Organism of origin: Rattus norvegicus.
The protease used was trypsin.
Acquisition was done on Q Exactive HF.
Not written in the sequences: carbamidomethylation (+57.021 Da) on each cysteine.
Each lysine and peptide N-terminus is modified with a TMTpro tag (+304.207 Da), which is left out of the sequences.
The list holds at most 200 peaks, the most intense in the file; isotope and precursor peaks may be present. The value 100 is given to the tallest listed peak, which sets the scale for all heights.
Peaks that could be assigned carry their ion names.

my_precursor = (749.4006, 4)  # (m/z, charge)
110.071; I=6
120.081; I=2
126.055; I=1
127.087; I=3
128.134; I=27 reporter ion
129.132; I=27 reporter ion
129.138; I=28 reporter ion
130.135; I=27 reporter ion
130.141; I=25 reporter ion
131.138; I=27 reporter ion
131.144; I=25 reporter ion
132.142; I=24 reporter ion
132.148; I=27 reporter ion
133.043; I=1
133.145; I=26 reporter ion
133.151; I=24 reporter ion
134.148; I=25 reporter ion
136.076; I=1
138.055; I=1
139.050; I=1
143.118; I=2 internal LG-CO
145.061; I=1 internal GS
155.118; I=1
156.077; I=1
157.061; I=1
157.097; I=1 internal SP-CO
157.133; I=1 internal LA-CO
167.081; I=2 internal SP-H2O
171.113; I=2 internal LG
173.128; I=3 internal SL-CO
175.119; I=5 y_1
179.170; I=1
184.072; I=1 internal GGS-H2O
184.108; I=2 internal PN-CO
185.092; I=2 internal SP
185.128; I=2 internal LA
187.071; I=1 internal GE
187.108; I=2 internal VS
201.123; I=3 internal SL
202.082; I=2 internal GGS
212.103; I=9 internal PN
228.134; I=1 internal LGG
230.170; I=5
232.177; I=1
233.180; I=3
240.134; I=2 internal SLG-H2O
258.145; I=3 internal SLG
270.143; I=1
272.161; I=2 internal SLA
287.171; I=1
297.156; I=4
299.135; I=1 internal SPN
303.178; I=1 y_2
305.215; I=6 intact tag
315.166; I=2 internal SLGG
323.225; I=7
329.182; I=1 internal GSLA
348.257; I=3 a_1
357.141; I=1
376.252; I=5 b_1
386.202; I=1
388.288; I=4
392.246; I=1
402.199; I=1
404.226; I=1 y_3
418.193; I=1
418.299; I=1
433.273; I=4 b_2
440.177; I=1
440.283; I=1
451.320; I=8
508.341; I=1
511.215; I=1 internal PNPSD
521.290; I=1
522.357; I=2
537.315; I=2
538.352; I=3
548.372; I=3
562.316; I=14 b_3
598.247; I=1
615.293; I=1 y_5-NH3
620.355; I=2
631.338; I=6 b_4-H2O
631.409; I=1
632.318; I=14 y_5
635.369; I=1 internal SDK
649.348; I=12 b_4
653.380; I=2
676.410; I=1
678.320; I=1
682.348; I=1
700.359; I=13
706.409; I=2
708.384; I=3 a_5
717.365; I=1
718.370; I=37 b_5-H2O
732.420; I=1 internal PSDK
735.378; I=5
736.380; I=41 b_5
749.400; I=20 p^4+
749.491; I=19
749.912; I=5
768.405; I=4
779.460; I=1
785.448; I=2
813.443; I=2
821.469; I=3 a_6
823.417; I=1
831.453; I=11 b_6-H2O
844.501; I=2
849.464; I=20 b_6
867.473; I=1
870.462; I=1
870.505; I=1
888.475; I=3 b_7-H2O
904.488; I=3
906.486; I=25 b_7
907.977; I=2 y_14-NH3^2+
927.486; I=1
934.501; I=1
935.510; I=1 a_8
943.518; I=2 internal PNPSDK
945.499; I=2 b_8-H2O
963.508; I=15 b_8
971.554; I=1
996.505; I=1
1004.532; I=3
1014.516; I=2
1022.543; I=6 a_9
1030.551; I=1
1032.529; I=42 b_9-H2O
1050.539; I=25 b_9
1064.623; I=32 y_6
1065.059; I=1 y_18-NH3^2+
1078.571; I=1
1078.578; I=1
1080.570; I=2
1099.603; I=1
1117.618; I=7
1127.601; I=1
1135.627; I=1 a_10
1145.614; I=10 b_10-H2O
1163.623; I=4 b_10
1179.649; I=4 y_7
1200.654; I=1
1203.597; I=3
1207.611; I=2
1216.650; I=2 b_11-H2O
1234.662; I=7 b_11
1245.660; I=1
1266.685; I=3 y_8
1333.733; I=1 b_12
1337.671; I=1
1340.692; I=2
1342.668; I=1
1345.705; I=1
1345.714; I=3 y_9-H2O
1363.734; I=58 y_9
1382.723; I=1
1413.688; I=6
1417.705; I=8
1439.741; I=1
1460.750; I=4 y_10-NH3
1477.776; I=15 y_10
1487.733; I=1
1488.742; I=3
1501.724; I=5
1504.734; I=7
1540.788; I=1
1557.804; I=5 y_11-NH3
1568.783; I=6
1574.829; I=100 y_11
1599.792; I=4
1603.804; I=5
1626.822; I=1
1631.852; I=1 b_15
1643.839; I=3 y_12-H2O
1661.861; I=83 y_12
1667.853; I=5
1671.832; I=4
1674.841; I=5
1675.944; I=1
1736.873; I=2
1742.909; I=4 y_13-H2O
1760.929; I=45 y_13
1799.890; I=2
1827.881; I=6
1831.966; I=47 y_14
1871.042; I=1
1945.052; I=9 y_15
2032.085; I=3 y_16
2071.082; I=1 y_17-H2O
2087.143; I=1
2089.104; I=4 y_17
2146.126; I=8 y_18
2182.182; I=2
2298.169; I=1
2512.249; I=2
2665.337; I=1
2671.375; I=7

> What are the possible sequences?
* AGESSLGGSLAVSPNPSDKPMTQR, probability 0.99

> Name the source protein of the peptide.
Membrane protein FAM174A (Fam174a, Q5FVQ7), residues 100 to 123.

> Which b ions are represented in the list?
b1, b2, b3, b4, b5, b6, b7, b8, b9, b10, b11, b12 and b15.